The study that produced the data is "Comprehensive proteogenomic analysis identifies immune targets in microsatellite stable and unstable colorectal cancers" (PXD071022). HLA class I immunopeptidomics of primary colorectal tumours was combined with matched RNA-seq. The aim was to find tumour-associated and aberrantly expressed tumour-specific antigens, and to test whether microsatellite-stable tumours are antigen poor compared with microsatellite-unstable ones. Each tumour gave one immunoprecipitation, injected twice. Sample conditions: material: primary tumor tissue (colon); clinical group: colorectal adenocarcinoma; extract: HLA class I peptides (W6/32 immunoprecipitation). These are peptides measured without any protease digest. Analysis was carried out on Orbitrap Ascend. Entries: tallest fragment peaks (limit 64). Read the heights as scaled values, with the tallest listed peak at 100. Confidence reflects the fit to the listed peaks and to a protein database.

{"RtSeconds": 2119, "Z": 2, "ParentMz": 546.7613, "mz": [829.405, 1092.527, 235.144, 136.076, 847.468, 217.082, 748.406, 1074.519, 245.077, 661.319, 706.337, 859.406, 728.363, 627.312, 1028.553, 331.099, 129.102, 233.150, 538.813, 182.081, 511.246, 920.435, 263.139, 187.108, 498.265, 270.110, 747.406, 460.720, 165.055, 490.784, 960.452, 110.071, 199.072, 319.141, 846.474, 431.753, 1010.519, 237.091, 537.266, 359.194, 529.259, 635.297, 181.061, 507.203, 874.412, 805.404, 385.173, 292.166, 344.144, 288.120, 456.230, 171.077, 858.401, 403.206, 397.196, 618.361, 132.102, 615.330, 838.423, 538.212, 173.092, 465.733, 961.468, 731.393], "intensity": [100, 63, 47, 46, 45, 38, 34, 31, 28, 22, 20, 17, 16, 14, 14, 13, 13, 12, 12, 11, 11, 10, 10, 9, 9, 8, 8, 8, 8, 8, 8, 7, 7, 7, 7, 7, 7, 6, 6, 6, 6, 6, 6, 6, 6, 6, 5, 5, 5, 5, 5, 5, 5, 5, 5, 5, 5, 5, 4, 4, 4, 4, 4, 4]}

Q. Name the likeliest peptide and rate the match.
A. ATDVAKGMHY (99%)

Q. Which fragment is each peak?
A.
- 136.08: immonium Y
- 706.34: y6
- 182.08: y1
- 511.25: y9(2+)
- 920.44: y8
- 270.11: b3-H2O
- 460.72: y8(2+)
- 110.07: immonium H
- 319.14: y2
- 635.30: y5
- 507.20: y4
- 805.40: y7
- 288.12: b3
- 456.23: b9(2+)
- 403.21: y7(2+)
- 173.09: b2
Apparently also in the isolation window: DEVERTQTL (2+), giving y1 132.10, y2 233.15, b2 245.08, b3 344.14, y5 618.36, y6 747.41, y7 846.47, b7 858.40